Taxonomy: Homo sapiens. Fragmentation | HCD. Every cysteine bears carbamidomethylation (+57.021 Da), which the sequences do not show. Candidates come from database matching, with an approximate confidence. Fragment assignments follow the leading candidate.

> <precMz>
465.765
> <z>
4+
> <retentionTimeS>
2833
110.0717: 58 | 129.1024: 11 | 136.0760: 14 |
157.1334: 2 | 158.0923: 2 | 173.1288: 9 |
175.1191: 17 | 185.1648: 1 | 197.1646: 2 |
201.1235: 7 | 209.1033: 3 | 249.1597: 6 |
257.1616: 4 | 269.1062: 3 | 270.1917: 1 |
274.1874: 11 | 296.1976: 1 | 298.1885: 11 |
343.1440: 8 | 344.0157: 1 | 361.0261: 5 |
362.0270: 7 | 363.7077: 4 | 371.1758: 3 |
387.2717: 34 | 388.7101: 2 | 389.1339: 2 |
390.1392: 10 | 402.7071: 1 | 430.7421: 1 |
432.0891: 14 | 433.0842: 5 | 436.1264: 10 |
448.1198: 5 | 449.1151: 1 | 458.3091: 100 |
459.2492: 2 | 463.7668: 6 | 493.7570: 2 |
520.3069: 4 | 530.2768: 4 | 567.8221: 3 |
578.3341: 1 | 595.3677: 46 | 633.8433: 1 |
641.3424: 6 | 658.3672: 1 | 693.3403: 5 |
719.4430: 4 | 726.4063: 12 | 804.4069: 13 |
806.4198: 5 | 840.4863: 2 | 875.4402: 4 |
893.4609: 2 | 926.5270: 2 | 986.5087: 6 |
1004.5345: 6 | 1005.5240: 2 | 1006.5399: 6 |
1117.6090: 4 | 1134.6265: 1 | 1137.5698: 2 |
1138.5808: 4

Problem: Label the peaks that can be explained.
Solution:
  175.1191 y(1) +R
  274.1874 y(2) +V
  387.2717 y(3) +I
  458.3091 y(4) +A
  595.3677 y(5) +H
  298.1885 y(5)^2
  726.4063 y(6) +M
  363.7077 y(6)^2
  926.5270 y(8) +SL
  463.7668 y(8)^2
  520.3069 y(9)^2 +L
  658.3672 b(5)
  1134.6265 b(9)
  567.8221 b(9)^2
  158.0923 y(1)-NH3
  257.1616 y(2)-NH3
  578.3341 y(5)-NH3
  641.3424 b(5)-NH3
  804.4069 b(6)-NH3
  402.7071 b(6)-NH3^2
  459.2492 b(7)-NH3^2
  1004.5345 b(8)-NH3
  1117.6090 b(9)-NH3
  173.1288 internal-LS-CO
  201.1235 internal-LS
  209.1033 internal-HA
  269.1062 internal-MH
  270.1917 internal-LR
  530.2768 internal-LRME
  110.0717 immonium H
  136.0760 immonium Y

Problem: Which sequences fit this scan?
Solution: KLRMEYLSLMHAIVR
Match confidence: secure
Close rivals: n/a

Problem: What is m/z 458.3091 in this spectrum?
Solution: Ion y(4) is the peak at m/z 458.3091: the last 4 residues (AIVR), charge 1+.

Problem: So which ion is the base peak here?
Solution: It is y(4) at m/z 458.3091: the last 4 residues (AIVR), charge 1+.

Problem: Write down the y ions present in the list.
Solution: y1, y2, y3, y4, y5, y6, y8 and y9.